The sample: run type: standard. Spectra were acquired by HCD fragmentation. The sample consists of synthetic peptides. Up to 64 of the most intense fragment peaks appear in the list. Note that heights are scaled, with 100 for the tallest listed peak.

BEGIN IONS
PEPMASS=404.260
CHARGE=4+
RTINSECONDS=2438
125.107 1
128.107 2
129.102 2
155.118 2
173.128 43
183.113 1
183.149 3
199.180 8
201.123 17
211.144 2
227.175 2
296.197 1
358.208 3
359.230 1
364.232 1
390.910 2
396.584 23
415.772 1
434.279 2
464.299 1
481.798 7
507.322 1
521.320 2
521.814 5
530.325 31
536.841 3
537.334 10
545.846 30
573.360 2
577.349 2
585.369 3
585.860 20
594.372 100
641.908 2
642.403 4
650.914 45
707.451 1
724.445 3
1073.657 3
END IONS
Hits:
1) LSILPPLRPRLPGGK (90%)
Monoisotopic mass: 1613.0141 Da
Share of listed intensity explained: 83%
Backbone bonds with an ion: 6 of 14
Peaks accounted for:
m/z 129.102: y1-18
m/z 173.128: a2
m/z 183.113: b2-18
m/z 183.149: int LP-28
m/z 199.180: int IL-28
m/z 201.123: b2
m/z 211.144: int LP
m/z 227.175: int IL
m/z 296.197: b3-18
m/z 358.208: y4
m/z 364.232: y10^3
m/z 396.584: y11^3
m/z 434.279: y12^3
m/z 464.299: int PPLR
m/z 521.320: int PRLPG
m/z 537.334: y10-17^2
m/z 545.846: y10^2
m/z 585.860: y11-17^2
m/z 594.372: y11^2
m/z 642.403: y12-17^2
m/z 650.914: y12^2
m/z 707.451: y13^2
m/z 724.445: y7
m/z 1073.657: y10-17